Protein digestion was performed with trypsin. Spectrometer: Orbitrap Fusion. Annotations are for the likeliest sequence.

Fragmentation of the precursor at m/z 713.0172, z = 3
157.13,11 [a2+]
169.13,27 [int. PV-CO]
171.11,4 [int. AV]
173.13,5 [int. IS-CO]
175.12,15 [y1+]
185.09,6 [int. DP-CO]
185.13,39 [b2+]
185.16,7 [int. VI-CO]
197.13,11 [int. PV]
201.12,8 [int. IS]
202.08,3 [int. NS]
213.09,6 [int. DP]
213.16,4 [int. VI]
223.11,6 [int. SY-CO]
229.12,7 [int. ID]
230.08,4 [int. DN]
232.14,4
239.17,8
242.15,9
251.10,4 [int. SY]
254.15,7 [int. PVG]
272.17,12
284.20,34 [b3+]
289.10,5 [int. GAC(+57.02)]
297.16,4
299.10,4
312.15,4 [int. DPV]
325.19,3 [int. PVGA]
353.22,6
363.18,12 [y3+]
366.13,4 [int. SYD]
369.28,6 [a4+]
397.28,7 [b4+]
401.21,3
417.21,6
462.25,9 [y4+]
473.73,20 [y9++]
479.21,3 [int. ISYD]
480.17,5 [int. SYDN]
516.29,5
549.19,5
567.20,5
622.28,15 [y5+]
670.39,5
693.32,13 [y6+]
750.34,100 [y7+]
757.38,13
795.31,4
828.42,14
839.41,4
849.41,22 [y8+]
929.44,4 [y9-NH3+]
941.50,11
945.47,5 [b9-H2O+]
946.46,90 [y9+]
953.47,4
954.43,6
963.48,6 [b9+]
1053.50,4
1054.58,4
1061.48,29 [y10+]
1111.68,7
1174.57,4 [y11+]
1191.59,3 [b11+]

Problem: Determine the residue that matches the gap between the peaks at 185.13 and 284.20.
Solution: The spacing comes out at 99.07. That corresponds to valine (V), residue mass 99.07.

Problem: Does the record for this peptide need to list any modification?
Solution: Yes, modified as follows: carbamidomethylation on C16.

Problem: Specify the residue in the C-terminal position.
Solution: Arginine, written R.

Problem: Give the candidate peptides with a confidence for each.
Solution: IAVISYDNSIDPVGAC(+57.02)VGMR
Confidence: firm

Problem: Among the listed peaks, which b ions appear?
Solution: b2, b3, b4, b9 and b11.

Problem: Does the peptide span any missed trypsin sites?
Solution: The peptide contains none.

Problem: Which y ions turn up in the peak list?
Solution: y1, y3, y4, y5, y6, y7, y8, y9, y10 and y11.